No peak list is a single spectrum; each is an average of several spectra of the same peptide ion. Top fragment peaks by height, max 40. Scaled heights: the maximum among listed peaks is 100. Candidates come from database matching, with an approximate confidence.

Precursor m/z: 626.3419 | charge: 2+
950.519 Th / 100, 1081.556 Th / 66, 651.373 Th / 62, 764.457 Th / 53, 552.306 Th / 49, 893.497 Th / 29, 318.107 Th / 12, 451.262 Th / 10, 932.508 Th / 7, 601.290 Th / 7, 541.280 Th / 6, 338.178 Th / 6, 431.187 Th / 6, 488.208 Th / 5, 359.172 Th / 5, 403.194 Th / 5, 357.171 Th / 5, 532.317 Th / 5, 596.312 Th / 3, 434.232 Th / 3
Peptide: AVMGELVTLYR 99%
Modified residues: none
Chemical formula: C56H94N14O16S
Matched intensity: 96%
Bonds covered: 8 of 10
Residues the ladder does not order: A1-V2, Y10-R11
Assigned peaks:
m/z 318.11: int MGE
m/z 338.18: y2
m/z 359.17: b4
m/z 431.19: int MGEL
m/z 434.23: y3-NH3
m/z 451.26: y3
m/z 488.21: b5
m/z 541.28: y9^2+
m/z 552.31: y4
m/z 601.29: b6
m/z 651.37: y5
m/z 764.46: y6
m/z 893.50: y7
m/z 932.51: y8-H2O
m/z 950.52: y8
m/z 1081.56: y9

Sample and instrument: organism=Zea mays. The spectra were recorded with CID fragmentation.